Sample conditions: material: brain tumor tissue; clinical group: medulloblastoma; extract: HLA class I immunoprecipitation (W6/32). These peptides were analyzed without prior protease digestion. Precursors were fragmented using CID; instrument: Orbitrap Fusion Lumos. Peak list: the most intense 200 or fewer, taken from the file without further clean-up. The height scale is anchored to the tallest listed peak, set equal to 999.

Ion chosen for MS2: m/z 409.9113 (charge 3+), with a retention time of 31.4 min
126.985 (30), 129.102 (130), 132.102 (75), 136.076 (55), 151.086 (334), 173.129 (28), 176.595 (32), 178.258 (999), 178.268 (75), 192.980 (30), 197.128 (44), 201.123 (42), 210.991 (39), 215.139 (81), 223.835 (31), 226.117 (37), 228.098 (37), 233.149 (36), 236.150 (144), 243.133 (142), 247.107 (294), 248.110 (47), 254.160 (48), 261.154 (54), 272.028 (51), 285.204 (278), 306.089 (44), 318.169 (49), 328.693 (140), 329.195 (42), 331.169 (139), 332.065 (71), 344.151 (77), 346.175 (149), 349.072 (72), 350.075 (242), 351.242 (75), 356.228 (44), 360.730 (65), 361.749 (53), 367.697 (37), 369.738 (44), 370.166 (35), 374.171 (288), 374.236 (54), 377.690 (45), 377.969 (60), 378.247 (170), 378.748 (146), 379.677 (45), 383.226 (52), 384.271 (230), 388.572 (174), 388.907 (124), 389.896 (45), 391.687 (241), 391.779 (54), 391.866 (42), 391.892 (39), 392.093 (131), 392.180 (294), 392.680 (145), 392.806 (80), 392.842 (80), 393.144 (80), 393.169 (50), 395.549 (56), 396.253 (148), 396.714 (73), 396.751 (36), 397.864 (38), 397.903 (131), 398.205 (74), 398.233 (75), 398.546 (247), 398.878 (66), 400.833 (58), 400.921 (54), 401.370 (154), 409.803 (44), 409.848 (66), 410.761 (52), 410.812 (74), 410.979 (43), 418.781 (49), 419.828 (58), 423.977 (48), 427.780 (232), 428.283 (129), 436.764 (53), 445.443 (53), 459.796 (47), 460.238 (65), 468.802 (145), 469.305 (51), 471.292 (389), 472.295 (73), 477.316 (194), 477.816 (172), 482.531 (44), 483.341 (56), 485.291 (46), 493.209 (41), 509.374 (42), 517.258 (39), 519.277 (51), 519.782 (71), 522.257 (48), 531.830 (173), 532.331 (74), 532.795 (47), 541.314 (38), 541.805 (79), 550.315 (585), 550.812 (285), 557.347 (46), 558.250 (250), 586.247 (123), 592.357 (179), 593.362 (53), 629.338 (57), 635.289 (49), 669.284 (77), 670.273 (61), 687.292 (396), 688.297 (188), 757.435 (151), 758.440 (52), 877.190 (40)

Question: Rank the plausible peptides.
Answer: (pyro)-QYVVRKPLNK, probability 0.99

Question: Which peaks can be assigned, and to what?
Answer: y1-H2O 129.102, immonium Y 136.076, y4++ 236.150, a2 247.107, a2 iso1 248.110, y2 261.154, a3 346.175, y3-H2O 356.228, y6-NH3++ 369.738, b3 374.171, y3 374.236, y6++ 378.247, y6++ iso1 378.748, internal VRK 384.271, y7++ 427.780, y7++ iso1 428.283, y8-NH3++ 468.802, y8-NH3++ iso1 469.305, y4 471.292, y4 iso1 472.295, y8++ 477.316, y8++ iso1 477.816, internal VVRK 483.341, b9-NH3++ 532.795, b9++ 541.314, b5 629.338, b6 757.435, b6 iso1 758.440

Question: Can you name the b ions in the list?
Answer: b3, b5, b6 and b9.

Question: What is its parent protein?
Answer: Small ribosomal subunit protein eS6 (RPS6, P62753), residues 155 to 164.

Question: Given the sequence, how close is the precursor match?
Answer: Theoretical m/z 409.9118; mass error -1.2 ppm.

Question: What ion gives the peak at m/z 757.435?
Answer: The identity of the m/z 757.435 peak is b6: the first 6 residues (QYVVRK), charge 1+.